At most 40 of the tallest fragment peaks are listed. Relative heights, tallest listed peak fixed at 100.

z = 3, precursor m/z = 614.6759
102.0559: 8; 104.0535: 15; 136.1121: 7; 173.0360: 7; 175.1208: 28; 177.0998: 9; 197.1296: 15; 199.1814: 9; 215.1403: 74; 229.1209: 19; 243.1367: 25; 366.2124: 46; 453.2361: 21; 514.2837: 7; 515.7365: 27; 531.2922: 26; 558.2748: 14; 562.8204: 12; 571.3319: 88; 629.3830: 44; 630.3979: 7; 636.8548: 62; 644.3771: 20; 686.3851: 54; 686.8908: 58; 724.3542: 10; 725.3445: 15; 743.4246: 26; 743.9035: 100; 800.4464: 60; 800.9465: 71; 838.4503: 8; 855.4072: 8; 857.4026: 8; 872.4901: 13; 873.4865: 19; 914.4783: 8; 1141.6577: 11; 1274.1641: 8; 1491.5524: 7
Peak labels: 175.1208 [y1] | 1141.6577 [y9] | 571.3319 [y9++] | 636.8548 [y10++] | 686.3851 [y11++] | 743.9035 [y12++] | 800.4464 [y13++] | 243.1367 [b2] | 562.8204 [y9-NH3++] | 453.2361 [b4-H2O] | 102.0559 [a1] | 215.1403 [a2] | 229.1209 [int LD] | 104.0535 [Imm-M] | 686.8908 [y11++ isotope] | 800.9465 [y13++ isotope]
Proposed peptide: ELLDVMPLIMQDLRR, 90%
Calculated monoisotopic mass: 1840.9903 Da; Error: +8.4 ppm; Matched intensity: 66%; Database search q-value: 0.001; Source protein: MarR family transcriptional regulator (C3Y92_10620, A0A4P6HNM7); Position in protein: 11-25; Measured neutral mass: 1841.006 Da; Order not fixed by the main ion series: E1-L2, P7-R14
Likely also present: VHMQLDMLDLLENLR (3+), giving 531.2922 [y4] | 644.3771 [y5] | 724.3542 [b6] | 872.4901 [y7]

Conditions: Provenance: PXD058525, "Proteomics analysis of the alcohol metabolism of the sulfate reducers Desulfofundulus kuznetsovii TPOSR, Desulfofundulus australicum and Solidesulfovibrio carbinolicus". Cleavage enzyme: trypsin. Instrument: Orbitrap Exploris 480 (fragmentation by HCD).